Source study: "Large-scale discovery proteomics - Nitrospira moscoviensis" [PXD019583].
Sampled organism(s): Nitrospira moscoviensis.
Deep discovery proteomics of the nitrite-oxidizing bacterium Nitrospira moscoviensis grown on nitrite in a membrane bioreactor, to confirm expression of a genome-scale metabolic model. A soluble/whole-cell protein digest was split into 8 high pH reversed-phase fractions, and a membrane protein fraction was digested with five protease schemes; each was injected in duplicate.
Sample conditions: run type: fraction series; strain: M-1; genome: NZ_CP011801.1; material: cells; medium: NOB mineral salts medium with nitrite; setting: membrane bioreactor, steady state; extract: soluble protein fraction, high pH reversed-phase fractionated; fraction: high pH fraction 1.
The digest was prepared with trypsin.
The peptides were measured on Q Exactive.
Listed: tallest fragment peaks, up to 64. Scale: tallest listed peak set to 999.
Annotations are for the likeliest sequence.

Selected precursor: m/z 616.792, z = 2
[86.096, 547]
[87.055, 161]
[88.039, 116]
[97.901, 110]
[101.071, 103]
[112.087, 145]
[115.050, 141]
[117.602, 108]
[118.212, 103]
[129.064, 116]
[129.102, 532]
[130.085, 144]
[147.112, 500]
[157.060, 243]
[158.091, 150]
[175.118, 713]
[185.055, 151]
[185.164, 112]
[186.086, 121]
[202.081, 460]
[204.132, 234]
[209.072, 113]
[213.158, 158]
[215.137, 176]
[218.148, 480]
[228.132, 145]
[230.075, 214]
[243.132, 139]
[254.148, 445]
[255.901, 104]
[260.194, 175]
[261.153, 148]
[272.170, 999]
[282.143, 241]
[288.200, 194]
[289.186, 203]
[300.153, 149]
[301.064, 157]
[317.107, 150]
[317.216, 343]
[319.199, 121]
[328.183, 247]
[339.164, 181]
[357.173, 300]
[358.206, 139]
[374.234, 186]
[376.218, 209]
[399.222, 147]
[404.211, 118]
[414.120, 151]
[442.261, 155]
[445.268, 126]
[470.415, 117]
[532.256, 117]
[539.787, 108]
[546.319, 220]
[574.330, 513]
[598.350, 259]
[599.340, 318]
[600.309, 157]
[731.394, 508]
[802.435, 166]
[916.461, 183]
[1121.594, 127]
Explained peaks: 147.112 y1, 218.148 y2, 319.199 y3, 376.218 y4, 546.319 y6, 731.394 y8, 802.435 y9, 202.081 b2, 317.107 b3, 129.102 y1-H2O, 130.085 y1-NH3, 358.206 y4-H2O, 185.055 b2-NH3, 414.120 b4-NH3, 228.132 int GLG, 86.096 L/I immonium, 87.055 N immonium, 88.039 D immonium, 101.071 Q immonium
Candidate: SNDNAGQGLGTAK (confidence 99%)
Calculated monoisotopic mass: 1231.5793 Da | Intensity explained: 34% | Cleavages seen: 9 of 12 | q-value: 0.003 | Protein match: Alginate export domain-containing protein (NITMOv2_4425, A0A0K2GIM6) | Position in protein: 325-337 | Species: Nitrospira moscoviensis | Peptide ends: one end was not made by the enzyme